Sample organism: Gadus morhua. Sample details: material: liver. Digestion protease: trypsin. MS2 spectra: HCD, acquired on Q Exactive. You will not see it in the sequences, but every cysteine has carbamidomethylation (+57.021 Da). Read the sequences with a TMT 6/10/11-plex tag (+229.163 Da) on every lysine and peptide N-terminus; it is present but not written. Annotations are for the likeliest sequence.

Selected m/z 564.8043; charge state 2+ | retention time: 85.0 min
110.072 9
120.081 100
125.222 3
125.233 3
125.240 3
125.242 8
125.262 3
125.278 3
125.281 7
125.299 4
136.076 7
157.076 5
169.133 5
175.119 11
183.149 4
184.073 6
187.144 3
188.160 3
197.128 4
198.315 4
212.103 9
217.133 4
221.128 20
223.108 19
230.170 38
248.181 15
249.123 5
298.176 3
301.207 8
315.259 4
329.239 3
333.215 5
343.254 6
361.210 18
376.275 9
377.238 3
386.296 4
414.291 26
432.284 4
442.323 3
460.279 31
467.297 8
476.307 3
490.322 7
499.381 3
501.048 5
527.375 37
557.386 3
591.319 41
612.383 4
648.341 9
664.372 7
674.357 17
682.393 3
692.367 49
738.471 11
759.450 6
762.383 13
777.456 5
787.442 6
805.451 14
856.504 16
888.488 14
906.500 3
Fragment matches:
223.108  y2+
361.210  b1+
460.279  b2+
591.319  b3+
692.367  b4+
805.451  b5+
906.500  b6+
674.357  b4-H2O+
787.442  b5-H2O+
888.488  b6-H2O+
333.215  a1+
432.284  a2+
664.372  a4+
777.456  a5+
221.128  int(TF-CO)
249.123  int(TF)
120.081  imm. F
230.170  whole tag
Proposed sequence: MVMTLTFG
Conf.: firm
Mods: only the fixed ones; Chemical formula: C48[13C]4H86N9[15N]O13S2; Share of listed intensity explained: 55%; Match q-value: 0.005; Source protein: Cellular retinoic acid-binding protein 1 (fabp7a, A0A8C5F734); Protein positions: 114-121; Observed mass: 1127.594 Da; Specificity: one end was not made by the enzyme